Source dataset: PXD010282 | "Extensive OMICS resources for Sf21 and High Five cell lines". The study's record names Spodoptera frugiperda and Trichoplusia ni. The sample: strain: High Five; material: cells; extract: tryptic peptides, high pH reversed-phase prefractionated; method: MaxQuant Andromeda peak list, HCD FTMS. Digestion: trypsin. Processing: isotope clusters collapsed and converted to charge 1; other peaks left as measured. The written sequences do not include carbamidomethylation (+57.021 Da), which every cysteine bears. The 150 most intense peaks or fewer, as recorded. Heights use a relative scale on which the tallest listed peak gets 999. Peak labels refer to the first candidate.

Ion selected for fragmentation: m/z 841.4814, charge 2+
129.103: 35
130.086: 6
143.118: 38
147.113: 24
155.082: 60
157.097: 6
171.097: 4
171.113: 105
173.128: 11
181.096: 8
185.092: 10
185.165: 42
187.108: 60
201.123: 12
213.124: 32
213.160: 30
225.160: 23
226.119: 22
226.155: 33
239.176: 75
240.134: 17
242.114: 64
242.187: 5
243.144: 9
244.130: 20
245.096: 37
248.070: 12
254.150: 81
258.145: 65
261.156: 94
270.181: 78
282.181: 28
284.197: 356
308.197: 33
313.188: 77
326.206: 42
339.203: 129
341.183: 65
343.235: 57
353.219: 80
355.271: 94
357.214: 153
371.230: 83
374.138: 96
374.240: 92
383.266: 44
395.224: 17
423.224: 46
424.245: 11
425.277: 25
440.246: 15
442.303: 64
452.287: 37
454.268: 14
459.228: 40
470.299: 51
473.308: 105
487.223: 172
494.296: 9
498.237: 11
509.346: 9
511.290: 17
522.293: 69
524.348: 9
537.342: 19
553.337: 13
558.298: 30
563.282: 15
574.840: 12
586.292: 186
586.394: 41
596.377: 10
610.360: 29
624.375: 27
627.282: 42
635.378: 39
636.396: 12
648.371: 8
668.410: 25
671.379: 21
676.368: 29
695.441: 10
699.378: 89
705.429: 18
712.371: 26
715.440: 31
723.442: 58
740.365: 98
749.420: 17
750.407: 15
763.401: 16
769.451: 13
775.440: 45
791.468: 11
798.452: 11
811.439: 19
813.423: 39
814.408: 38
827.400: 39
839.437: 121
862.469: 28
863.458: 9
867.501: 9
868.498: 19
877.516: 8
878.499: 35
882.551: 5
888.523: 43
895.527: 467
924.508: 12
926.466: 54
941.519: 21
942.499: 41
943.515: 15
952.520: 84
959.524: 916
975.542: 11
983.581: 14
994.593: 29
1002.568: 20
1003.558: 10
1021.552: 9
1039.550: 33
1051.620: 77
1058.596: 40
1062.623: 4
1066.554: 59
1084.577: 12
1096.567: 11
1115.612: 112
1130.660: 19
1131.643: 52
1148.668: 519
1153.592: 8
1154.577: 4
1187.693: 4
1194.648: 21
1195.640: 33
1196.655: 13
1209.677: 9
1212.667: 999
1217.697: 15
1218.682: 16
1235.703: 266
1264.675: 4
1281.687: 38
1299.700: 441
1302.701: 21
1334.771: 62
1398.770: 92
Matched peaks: y1+ +K = 147.11, y2+ +N = 261.16, y3+ +L = 374.24, y4+ +V = 473.31, y5+ +I = 586.39, y6+ +E = 715.44, y7+ +M(ox) = 862.47, y8+ +P = 959.52, y9+ +V = 1058.60, y10+ +G = 1115.61, y11+ +P = 1212.67, y12+ +S = 1299.70, y13+ +V = 1398.77, b2+ +IG = 171.11, b3+ +I = 284.20, b4+ +V = 383.27, b5+ +S = 470.30, b7+ +PG = 624.38, b8+ +V = 723.44, b11+ +PM(ox)E = 1096.57, y1-H2O+ = 129.10, y1-NH3+ = 130.09, y2-H2O+ = 243.14, y2-NH3+ = 244.13, y3-NH3+ = 357.21, y8-CH4SO+ = 895.53, y8-H2O+ = 941.52, y8-NH3+ = 942.50, y9-CH4SO+ = 994.59, y10-CH4SO+ = 1051.62, y11-CH4SO+ = 1148.67, y11-H2O+ = 1194.65, y11-NH3+ = 1195.64, y12-CH4SO+ = 1235.70, y12-H2O+ = 1281.69, y13-CH4SO+ = 1334.77, b5-H2O+ = 452.29, b8-H2O+ = 705.43, a2+ = 143.12, a4+ = 355.27, a5+ = 442.30, a7+ = 596.38, int. PG = 155.08, int. GV = 157.10, int. SP = 185.09, int. IV-CO = 185.17, int. VS = 187.11, int. IV = 213.16, int. SPG = 242.11, int. PM(ox) = 245.10, int. PGV = 254.15, int. GIV = 270.18, int. VSPG = 341.18, int. PM(ox)E = 374.14, int. PM(ox)EI = 487.22, int. PGVPM(ox) = 498.24, int. PM(ox)EIV = 586.29, int. PGVPM(ox)E = 627.28, int. PM(ox)EIVL = 699.38
Call: IGIVSPGVPM(ox)EIVLNK (high)
Molecular formula: C76H132N18O22S
Matched intensity: 73%
Organism: Trichoplusia ni
Precursor neutral mass: 1680.948 Da